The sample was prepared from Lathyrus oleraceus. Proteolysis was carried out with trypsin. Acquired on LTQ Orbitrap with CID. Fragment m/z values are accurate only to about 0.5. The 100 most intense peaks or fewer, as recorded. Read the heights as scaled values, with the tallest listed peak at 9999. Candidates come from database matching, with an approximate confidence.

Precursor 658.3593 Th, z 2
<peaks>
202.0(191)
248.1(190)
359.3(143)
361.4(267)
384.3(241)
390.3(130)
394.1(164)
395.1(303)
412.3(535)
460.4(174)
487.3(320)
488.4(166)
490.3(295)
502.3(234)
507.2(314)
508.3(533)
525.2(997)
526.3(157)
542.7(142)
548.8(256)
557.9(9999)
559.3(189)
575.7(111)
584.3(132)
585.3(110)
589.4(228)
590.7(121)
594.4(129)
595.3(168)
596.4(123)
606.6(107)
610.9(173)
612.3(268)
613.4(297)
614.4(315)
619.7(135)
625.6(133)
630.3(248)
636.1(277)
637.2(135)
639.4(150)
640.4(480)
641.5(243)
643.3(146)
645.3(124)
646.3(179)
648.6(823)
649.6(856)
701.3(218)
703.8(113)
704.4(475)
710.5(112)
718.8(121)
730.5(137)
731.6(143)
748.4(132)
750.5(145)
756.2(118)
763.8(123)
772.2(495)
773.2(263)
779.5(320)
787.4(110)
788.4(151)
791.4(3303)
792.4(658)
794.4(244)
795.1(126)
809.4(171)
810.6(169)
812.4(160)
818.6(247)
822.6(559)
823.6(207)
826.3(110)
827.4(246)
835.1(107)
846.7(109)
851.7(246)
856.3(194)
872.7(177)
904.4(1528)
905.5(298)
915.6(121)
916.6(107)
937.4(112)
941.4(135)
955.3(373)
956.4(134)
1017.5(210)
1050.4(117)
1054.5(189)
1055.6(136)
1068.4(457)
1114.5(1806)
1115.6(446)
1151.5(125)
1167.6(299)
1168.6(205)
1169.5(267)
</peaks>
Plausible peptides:
1. SNPLISDEVLTK [99%]
Elemental formula: C57H98N14O21 | Explained intensity: 63% | Bonds covered: 9 of 11 | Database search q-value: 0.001 | Measured neutral mass: 1314.704 Da | Order not fixed by the main ion series: S1-N2, E8-V9
Assigned peaks: 361.4 is y3, 384.3 is a4, 395.1 is b4-NH3, 412.3 is b4, 507.2 is b5-H2O, 508.3 is b5-NH3, 525.2 is b5, 526.3 is b5 isotope, 557.9 is y10++, 589.4 is y5, 612.3 is b6, 649.6 is precursor-H2O++, 704.4 is y6, 791.4 is y7, 792.4 is y7 isotope, 904.4 is y8, 905.5 is y8 isotope, 955.3 is b9, 956.4 is b9 isotope, 1017.5 is y9, 1068.4 is b10, 1114.5 is y10, 1115.6 is y10 isotope, 1169.5 is b11